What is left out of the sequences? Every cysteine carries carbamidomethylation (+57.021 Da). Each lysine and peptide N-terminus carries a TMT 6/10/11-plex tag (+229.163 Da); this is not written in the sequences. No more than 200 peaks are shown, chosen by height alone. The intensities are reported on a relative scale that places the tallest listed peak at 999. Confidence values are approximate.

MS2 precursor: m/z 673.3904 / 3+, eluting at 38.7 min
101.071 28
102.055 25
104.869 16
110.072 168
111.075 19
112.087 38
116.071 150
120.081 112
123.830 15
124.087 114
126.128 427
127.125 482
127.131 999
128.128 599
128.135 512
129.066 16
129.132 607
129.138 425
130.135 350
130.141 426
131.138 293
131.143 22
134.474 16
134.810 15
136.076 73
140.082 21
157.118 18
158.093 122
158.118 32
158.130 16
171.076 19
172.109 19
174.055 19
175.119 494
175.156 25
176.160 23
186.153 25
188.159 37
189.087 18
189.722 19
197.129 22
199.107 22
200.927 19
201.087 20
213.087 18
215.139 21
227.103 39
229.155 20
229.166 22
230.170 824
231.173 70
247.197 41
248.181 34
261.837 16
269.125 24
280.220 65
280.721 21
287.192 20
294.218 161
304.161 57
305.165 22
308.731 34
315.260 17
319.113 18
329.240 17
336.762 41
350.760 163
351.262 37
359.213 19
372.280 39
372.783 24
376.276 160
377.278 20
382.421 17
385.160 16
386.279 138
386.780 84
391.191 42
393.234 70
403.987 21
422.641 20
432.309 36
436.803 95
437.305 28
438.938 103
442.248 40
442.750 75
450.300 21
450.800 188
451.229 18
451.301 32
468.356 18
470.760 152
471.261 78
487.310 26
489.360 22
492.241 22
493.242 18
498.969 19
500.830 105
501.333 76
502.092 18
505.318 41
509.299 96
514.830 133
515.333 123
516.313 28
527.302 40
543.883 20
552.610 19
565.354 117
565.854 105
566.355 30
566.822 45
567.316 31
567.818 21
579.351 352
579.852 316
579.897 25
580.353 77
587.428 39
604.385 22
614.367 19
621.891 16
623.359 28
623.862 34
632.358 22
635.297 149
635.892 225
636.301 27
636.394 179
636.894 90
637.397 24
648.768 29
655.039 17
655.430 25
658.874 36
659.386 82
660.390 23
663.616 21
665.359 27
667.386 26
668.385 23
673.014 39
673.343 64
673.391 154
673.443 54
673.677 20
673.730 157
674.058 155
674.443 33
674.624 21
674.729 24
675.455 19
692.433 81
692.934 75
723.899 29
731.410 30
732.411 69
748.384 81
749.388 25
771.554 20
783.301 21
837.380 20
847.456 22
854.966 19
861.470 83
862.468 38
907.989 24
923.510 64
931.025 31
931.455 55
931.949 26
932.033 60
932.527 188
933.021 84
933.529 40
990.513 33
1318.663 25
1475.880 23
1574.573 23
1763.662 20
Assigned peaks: y1 = 175.119 | y2 = 304.161 | y3 = 391.191 | y4 = 492.241 | y5 = 635.297 | y6 = 748.384 | y7 = 861.470 | y8 = 990.513 | y11 = 1318.663 | b1 = 587.428 | b1++ = 294.218 | b2++ = 350.760 | b3 = 771.554 | b3++ = 386.279 | b4++ = 450.800 | b5++ = 514.830 | b6++ = 579.351 | b7++ = 635.892 | b8++ = 692.433 | y1-NH3 = 158.093 | p-H2O+++ = 667.386 | p+++ = 673.391 | immonium Q = 101.071 | immonium E = 102.055 | immonium R-NH3 = 112.087 | tag ion = 230.170 | reporter ion = 126.128 | reporter ion = 127.125 | reporter ion = 127.131 | reporter ion = 128.128 | reporter ion = 128.135 | reporter ion = 129.132 | reporter ion = 129.138 | reporter ion = 130.135 | reporter ion = 130.141 | reporter ion = 131.138 | reporter ion = 131.143 | tag ion 13C = 231.173 | y2 13C = 305.165 | b2++ 13C = 351.262 | b3++ 13C = 386.780 | b4++ 13C = 451.301 | b5++ 13C = 515.333 | b6++ 13C = 579.852 | b6++ 13C2 = 580.353 | y5 13C = 636.301 | b7++ 13C = 636.394 | b7++ 13C2 = 636.894 | b7++ 13C3 = 637.397 | p+++ 13C = 673.730 | p+++ 13C2 = 674.058 | b8++ 13C = 692.934 | y6 13C = 749.388 | y7 13C = 862.468
Proposed sequence: KLAEQELIE(me)TSER
Reliability: 90%
Modified residues: methylation on E9
Chemical formula: C82[13C]8H154N20[15N]2O29
Backbone bonds with an ion: 12 of 12
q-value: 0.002
Measured neutral mass: 2017.149 Da

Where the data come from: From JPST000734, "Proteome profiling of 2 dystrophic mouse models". The sample was prepared from Mus musculus. Experimental condition: strain: C57BL/6 background; material: tibialis anterior muscle; health: mixed: healthy and Duchenne muscular dystrophy models; multiplexed genotypes: wild type, mdx, mdx52 (3 mice each); fraction: IEF fraction 71. Cleavage enzyme: trypsin. Fragmentation was carried out by HCD, with Q Exactive as the instrument.